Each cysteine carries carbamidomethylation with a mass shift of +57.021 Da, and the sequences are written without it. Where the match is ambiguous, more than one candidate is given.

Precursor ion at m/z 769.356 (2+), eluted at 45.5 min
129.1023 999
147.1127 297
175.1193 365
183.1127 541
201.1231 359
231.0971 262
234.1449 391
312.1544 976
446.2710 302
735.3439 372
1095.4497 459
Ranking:
- VTEIMNDKDEESK 90%
Molecular formula: C62H104N16O27S
Theoretical neutral mass: 1536.6978 Da
Intensity explained: 87%
Cleavages seen: 5 of 12
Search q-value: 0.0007
Observed mass: 1536.697 Da
Stretches of unproven order: V1-T2, E3-I4, M5-D7, K8-E11
Ion assignments:
- y(1), 147.1127
- y(2), 234.1449
- y(6), 735.3439
- y(9), 1095.4497
- b(2), 201.1231
- y(1)-18, 129.1023
- b(2)-18, 183.1127
- b(3)-18, 312.1544
- TE internal, 231.0971

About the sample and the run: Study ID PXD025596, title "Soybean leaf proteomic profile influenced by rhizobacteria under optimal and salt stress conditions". Sample organism: Glycine max. Sample details: material: leaf; setting: growth chamber, vermiculite; time: 28 days after planting. The peptides result from digestion with trypsin. Tandem mass spectra were obtained on Q Exactive HF.